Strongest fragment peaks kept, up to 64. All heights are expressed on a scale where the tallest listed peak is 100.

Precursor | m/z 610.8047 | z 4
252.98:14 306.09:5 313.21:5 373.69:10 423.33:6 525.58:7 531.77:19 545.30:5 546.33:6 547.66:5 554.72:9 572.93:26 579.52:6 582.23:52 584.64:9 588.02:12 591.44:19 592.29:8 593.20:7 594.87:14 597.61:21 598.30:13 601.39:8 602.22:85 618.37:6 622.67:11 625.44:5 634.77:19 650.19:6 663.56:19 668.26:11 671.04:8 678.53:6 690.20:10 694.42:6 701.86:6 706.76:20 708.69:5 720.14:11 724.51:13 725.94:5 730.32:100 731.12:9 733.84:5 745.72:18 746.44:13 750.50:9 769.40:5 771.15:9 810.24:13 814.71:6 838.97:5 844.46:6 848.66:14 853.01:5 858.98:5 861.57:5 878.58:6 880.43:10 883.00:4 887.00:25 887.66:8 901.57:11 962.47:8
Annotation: 545.30: y4, 746.44: y6 +SN, 373.69: y6++, 861.57: y7 +D, 588.02: y10++ +LSL, 701.86: y12++ +DL, 745.72: y13++ +S, 810.24: y14++ +E, 572.93: y15+++ +P, 887.00: y16++ +G, 663.56: y18+++ +SK, 730.32: y20+++ +AE, 252.98: b2 +DH, 668.26: b6, 690.20: b13++, 733.84: b14++ +S, 594.87: b17+++ +LDS, 844.46: y7-NH3, 306.09: b3-H2O, 650.19: b6-H2O
Proposed sequence: DHAESKGPESDLLSLDSNKIER
Estimated probability: 0.99
Modified residues: none | Molecular formula: C101H166N30O40 | Calculated mass: 2439.1878 Da | Mass error: +0.8 ppm | Backbone bonds with an ion: 14 of 21 | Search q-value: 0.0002 | From protein: Interphotoreceptor matrix proteoglycan 1 (Impg1, Q9ET62) | Observed mass: 2439.190 Da

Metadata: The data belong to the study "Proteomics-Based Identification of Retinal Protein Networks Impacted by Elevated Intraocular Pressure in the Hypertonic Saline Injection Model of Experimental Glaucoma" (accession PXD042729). Biological source: Rattus norvegicus. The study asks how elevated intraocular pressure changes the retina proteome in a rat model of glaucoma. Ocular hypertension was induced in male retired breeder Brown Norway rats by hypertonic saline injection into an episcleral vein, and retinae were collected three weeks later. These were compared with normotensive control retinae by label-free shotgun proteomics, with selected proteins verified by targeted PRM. Digestion of the proteins employed trypsin. Acquisition instrument: LTQ Orbitrap Velos. Fragment masses are of low resolution, good to about 0.5 m/z.